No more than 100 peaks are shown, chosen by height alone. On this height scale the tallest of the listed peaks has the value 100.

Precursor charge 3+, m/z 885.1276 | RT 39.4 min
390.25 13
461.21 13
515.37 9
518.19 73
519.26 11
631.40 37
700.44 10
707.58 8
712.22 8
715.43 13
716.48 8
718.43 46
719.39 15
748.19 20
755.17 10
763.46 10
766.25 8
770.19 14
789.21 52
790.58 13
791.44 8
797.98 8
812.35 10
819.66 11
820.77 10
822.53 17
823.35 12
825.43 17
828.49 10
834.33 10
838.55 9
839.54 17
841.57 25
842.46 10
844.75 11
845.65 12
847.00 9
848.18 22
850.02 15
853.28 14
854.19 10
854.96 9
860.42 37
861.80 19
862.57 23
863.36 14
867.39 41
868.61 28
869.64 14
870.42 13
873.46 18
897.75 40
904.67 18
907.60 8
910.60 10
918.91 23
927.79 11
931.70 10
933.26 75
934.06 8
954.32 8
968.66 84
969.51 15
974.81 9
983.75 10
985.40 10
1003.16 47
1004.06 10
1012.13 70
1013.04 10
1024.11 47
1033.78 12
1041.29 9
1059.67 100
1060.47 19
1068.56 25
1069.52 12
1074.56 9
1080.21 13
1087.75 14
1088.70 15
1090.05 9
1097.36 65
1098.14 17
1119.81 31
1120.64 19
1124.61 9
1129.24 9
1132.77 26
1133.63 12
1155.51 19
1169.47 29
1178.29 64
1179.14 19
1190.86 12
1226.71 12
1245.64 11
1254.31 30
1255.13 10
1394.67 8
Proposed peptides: {"AVQPVLLEIDRETEEAAASLGAN(+0.98)GAK": "good, 90%"}
Mods: deamidation on N23 | Calculated mass: 2652.3606 Da | Error: +0.1 ppm | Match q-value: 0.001 | Observed mass: 2652.361 Da | Residues the ladder does not order: A1-Q3, P4-V5, L6-A16, N23-A25
Assignments: {"390.25": "y4", "461.21": "y5", "518.19": "y6", "631.40": "y7", "718.43": "y8", "789.21": "y9", "860.42": "y10", "1080.21": "y21²⁺", "1178.29": "y23²⁺", "897.75": "b16²⁺", "933.26": "b17²⁺", "968.66": "b18²⁺", "1012.13": "b19²⁺", "1068.56": "b20²⁺", "1097.36": "b21²⁺", "1132.77": "b22²⁺", "1254.31": "b25²⁺", "1003.16": "b19-H2O²⁺", "1059.67": "b20-H2O²⁺", "519.26": "y6 13C", "719.39": "y8 13C"}

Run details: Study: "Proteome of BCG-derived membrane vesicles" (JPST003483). The biological source of the sample is Mycobacterium tuberculosis variant bovis BCG. Sample details: strain: BCG; material: membrane vesicles; extract: SDS-PAGE in-gel tryptic digest. The enzyme used for digestion was trypsin. Instrument used: LTQ Orbitrap Velos Pro. Expect fragment mass errors of up to 0.5 m/z.